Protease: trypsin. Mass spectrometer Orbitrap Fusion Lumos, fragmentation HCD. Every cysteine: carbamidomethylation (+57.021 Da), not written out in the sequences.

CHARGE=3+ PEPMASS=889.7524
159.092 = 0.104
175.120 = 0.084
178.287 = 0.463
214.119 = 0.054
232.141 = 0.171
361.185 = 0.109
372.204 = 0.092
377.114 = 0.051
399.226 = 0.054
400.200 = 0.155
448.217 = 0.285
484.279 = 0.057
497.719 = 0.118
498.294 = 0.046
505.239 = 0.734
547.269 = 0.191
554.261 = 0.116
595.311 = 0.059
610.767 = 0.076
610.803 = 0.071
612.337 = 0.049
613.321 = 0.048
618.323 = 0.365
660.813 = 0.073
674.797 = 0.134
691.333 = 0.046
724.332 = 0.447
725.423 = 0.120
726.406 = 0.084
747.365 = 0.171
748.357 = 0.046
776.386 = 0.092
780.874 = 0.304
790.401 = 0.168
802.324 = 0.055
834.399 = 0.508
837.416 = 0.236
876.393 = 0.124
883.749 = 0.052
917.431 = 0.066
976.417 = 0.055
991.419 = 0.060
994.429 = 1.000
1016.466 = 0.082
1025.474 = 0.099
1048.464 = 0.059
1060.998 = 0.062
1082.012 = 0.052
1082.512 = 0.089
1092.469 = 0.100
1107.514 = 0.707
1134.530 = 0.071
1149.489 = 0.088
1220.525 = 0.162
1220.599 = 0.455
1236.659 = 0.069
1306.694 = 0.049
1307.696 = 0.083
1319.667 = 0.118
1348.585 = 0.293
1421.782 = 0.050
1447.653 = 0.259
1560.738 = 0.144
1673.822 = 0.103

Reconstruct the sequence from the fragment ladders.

Converting the precursor at m/z 889.7524 (3+) to neutral mass gives 2666.235 Da.

The y-ion series, read from the C-terminus, with a start of 19.018 (water plus a proton):
y1 175.120: +156.102 = R
y2 232.141: +57.021 = G
y3 361.185: +129.044 = E
y4 448.217: +87.032 = S
y5 505.239: +57.022 = G
y6 618.323: +113.084 = L/I
y7 747.365: +129.042 = E
y8 834.399: +87.034 = S
y9 994.429: +160.030 = C(+57.02)
y10 1107.514: +113.085 = L/I
y11 1220.599: +113.085 = L/I
y12 1319.667: +99.068 = V
From the last y ion to the intact peptide (MH+): 1347.58 = a gap of unknown composition

Series: b; read from: N-terminus; start: a proton (1.007):
b? 214.119: +213.112 = a gap (could be G + R, or N + V, in either order)
b? 400.200: +186.081 = W
b? 547.269: +147.069 = F
b? 876.393: +329.124 = a gap of unknown composition
b? 991.419: +115.026 = D
b? 1092.469: +101.050 = T
b? 1149.489: +57.020 = G
b? 1220.525: +71.036 = A
b? 1348.585: +128.060 = Q
b? 1447.653: +99.068 = V
b? 1560.738: +113.085 = L/I
b? 1673.822: +113.084 = L/I

These singly charged ions give only part of the sequence: [gap 213.112]WF[gap 329.124]DTGAQVLLCSELGSEGR. Mass does not tell L from I, so L stands for either.

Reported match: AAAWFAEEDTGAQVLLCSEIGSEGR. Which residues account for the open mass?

AAA weighs 213.111, for the gap of 213.112.
AEE weighs 329.122, for the gap of 329.124.
Calculated mass 2666.228 Da; observed 2666.235 Da.

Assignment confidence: high, 99%
Explained peaks: 159.09 is immonium W | 175.12 is y1 | 214.12 is b3 | 232.14 is y2 | 361.19 is y3 | 372.20 is a4 | 377.11 is internal-CSE | 400.20 is b4 | 448.22 is y4 | 497.72 is y9 2+ | 505.24 is y5 | 547.27 is b5 | 554.26 is y10 2+ | 610.80 is y11 2+ | 618.32 is y6 | 747.37 is y7 | 834.40 is y8 | 876.39 is b8 | 883.75 is precursor-H2O 3+ | 976.42 is y9-H2O | 991.42 is b9 | 994.43 is y9 | 1016.47 is y19-H2O 2+ | 1025.47 is y19 2+ | 1061.00 is y20 2+ | 1092.47 is b10 | 1107.51 is y10 | 1134.53 is y21 2+ | 1149.49 is b11 | 1220.53 is b12 | 1220.60 is y11 | 1319.67 is y12 | 1348.59 is b13 | 1447.65 is b14 | 1560.74 is b15 | 1673.82 is b16